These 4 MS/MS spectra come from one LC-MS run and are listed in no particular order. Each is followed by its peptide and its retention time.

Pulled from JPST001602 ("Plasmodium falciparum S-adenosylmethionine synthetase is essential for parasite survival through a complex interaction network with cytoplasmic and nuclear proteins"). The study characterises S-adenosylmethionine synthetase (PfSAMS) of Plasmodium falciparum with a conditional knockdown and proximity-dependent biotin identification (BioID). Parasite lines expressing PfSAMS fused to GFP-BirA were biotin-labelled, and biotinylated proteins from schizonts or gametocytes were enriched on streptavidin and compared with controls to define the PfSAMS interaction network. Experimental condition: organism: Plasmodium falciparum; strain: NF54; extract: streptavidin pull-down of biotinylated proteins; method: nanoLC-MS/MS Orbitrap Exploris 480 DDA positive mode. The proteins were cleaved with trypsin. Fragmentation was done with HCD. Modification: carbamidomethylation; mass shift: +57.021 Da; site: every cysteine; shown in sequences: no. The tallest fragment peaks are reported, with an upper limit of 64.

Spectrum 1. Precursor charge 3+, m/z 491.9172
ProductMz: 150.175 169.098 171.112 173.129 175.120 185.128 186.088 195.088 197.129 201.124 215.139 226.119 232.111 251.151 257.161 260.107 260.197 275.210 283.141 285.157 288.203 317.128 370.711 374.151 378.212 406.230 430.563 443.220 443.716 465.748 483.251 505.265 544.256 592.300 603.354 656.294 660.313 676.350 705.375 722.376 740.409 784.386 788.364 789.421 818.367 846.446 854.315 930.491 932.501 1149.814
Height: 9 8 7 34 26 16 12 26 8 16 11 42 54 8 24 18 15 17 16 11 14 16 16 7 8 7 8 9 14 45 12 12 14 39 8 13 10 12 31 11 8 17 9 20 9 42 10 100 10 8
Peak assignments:
275.210,y2
505.265,y4
592.300,y5
705.375,y6
930.491,y8
465.748,y8^2
186.088,b3
285.157,b4
544.256,b6
257.161,a4
317.128,internal GVC
374.151,internal GGVC
656.294,internal PQISDD
First choice: AGGVCVPQISDDKK
Est. probability: 0.99
tR = 21.6 min

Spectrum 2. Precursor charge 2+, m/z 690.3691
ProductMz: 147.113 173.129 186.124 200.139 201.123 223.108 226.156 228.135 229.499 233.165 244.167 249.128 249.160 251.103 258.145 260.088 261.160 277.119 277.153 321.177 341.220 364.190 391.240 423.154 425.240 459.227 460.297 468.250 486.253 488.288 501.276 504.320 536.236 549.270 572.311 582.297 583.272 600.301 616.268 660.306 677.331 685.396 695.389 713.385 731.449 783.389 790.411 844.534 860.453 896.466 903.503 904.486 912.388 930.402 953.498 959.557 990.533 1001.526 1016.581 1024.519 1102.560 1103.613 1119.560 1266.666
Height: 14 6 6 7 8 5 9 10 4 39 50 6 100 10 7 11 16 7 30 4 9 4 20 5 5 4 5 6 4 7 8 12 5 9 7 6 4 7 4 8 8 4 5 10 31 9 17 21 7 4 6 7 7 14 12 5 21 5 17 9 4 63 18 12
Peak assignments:
147.113,y1
549.270,y4
677.331,y5
790.411,y6
903.503,y7
990.533,y8
1119.560,y9
261.160,b2
258.145,y2-18
660.306,y5-17
1102.560,y9-17
459.227,b4-18
572.311,b5-18
685.396,b6-18
233.165,a2
First choice: LFESLIQCIEK
Est. probability: 0.99
Likely co-fragmented peptide: FDHTNSLNIAGLSLDFSSK [z=3] - y3 321.177, y4 468.250, y5 583.272, y7 783.389, y9 953.498
tR = 37.8 min

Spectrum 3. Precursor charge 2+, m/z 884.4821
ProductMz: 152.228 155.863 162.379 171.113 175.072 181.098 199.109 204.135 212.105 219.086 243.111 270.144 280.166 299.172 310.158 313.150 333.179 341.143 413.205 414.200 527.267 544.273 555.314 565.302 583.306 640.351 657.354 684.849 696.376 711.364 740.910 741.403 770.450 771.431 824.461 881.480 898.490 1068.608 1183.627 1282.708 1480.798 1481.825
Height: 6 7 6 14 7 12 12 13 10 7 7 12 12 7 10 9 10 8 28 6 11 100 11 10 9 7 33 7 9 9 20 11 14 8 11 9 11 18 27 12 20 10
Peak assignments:
204.135,y2
333.179,y3
544.273,y5
657.354,y6
770.450,y7
898.490,y8
1068.608,y10
1183.627,y11
1282.708,y12
1480.798,y14
740.910,y14^2
175.072,b2
881.480,y8-17
583.306,y11-18^2
270.144,b3-18
171.113,internal GL
181.098,internal PT-18
199.109,internal PT
212.105,internal PN
299.172,internal GLQ
413.205,internal PTVD
414.200,internal DGLQ
First choice: SSLPTVDGLQILPNEGK
Est. probability: 0.99
tR = 35.5 min

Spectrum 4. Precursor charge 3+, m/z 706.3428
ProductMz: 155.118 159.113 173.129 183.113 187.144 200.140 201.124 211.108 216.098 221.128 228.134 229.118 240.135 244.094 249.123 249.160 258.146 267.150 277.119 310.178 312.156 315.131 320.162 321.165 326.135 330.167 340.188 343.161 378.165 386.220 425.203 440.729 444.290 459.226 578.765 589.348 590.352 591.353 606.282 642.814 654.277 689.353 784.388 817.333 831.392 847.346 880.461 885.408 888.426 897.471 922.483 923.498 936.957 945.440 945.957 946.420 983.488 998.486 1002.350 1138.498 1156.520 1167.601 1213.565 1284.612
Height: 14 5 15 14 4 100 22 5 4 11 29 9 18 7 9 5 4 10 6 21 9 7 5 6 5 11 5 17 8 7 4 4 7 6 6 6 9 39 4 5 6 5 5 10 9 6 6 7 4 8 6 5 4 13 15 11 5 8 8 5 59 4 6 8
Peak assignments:
310.178,y2
425.203,y3
654.277,y5
817.333,y6
1156.520,y9
578.765,y9^2
1284.612,y10
642.814,y10^2
831.392,y13^2
945.440,y15^2
228.134,b2
343.161,b3
1138.498,y9-18
211.108,b2-17
326.135,b3-17
200.140,a2
201.124,internal ID-28
221.128,internal TF-28
229.118,internal ID
240.135,internal EK-18
249.123,internal TF
258.146,internal EK
277.119,internal FE
312.156,internal DIT-18
330.167,internal DIT
340.188,internal PLE
378.165,internal TFE
First choice: NIDITFEKPLEYNDDYK
Est. probability: 0.99
tR = 31.4 min